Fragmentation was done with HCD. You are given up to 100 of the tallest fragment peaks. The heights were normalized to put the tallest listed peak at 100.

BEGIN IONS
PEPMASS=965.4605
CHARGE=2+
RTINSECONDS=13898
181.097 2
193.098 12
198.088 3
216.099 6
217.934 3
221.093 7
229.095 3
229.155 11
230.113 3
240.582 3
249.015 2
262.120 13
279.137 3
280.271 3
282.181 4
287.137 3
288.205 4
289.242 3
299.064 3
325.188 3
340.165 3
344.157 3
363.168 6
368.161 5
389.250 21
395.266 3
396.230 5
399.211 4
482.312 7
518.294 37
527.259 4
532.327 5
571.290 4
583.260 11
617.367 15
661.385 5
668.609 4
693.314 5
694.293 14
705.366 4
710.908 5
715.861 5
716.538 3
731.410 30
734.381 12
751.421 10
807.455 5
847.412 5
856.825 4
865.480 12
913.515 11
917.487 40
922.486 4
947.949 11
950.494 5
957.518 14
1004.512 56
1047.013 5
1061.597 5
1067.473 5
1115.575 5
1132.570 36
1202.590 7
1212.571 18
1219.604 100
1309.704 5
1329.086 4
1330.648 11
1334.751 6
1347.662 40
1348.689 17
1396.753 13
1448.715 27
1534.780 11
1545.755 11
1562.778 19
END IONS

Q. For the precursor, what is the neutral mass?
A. Neutral mass: 1928.906 Da; formula: (m/z − 1.00728) × 2.

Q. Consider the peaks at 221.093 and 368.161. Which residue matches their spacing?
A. Here the gap is 147.068, a match for phenylalanine (F) with its residue mass of 147.068.

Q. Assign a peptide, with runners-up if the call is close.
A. GYFNTQSQSWNVETLR, probability 99%

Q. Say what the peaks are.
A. 1219.604 y10, 1004.512 y8, 1347.662 y11, 917.487 y7, 518.294 y4, 1132.570 y9, 731.410 y6, 1448.715 y12, 389.250 y3, 1562.778 y13, 617.367 y5, 694.293 b6-NH3, 262.120 int. FN, 193.098 a2, 583.260 b5, 1545.755 y13-NH3, 1330.648 y11-NH3, 221.093 b2, 1202.590 y10-NH3, 216.099 int. NT, 363.168 int. FNT, 715.861 y12-H2O 2+, 368.161 b3, 288.205 y2, 340.165 a3, 344.157 int. NTQ, 198.088 int. NT-H2O, 230.113 int. TQ

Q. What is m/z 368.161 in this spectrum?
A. The peak at m/z 368.161 is the ion b3, which here means the first 3 residues (GYF), charge 1+.

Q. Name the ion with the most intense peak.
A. m/z 1219.604 is labelled y10, which refers to the last 10 residues (SQSWNVETLR), charge 1+.

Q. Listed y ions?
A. y2, y3, y4, y5, y6, y7, y8, y9, y10, y11, y12 and y13.